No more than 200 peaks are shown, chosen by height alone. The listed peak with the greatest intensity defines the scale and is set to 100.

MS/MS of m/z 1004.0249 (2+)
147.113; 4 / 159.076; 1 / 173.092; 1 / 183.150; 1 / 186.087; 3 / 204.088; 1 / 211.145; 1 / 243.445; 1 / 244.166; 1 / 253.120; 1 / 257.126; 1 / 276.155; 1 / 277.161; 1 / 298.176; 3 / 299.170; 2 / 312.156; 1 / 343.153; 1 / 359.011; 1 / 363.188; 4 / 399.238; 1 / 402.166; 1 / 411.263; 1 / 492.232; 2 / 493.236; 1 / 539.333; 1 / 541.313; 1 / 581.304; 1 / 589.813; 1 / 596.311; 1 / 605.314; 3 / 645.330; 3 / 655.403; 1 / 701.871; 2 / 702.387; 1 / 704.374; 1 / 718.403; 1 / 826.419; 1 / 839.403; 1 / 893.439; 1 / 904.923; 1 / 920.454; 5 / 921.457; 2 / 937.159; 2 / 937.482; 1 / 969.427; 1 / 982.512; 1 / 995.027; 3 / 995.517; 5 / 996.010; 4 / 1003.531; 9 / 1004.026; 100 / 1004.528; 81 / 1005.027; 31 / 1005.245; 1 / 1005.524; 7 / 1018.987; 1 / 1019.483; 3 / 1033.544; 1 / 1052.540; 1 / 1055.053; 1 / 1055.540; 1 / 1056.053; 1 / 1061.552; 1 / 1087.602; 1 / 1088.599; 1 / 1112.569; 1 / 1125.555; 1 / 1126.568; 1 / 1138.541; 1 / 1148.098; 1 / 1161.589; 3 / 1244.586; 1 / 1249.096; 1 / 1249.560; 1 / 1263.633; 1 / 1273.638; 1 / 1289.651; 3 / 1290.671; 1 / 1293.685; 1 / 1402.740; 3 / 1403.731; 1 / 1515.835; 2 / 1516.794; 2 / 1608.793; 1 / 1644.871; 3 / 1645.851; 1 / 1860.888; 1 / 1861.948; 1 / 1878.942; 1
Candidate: RLEAAYTDLQQILESEK (confidence 99%)
Explained intensity: 79% | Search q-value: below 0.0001 | Protein: Tubulin-specific chaperone A (Tbca, P48428) | Protein positions: 70-86 | Neutral mass: 2006.035 Da
Fragment annotation: y_1 = 147.113 | internal-QQ = 257.126 | y_2 = 276.155 | y_3 = 363.188 | b_3 = 399.238 | y_4 = 492.232 | y_4 isotope = 493.236 | b_5 = 541.313 | b_10++ = 581.304 | y_5 = 605.314 | b_11++ = 645.330 | b_12++ = 701.871 | b_6 = 704.374 | y_6 = 718.403 | b_8 = 920.454 | b_8 isotope = 921.457 | prec-H2O++ = 995.027 | prec-NH3++ = 995.517 | prec++ = 1004.026 | prec++ isotope = 1004.528 | prec++ 2nd isotope = 1005.027 | prec++ 3rd isotope = 1005.524 | b_9 = 1033.544 | y_9 = 1087.602 | y_9 isotope = 1088.599 | b_10 = 1161.589 | b_11 = 1289.651 | b_12 = 1402.740 | b_13 = 1515.835 | y_14 = 1608.793 | b_14 = 1644.871

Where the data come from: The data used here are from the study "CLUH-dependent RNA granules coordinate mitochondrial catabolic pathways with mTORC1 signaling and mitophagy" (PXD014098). Biological source: Mus musculus. Experimental condition: material: primary hepatocytes; genotype: liver-specific Cluh knockout. Digestion: trypsin. Which instrument and fragmentation? Q Exactive and HCD.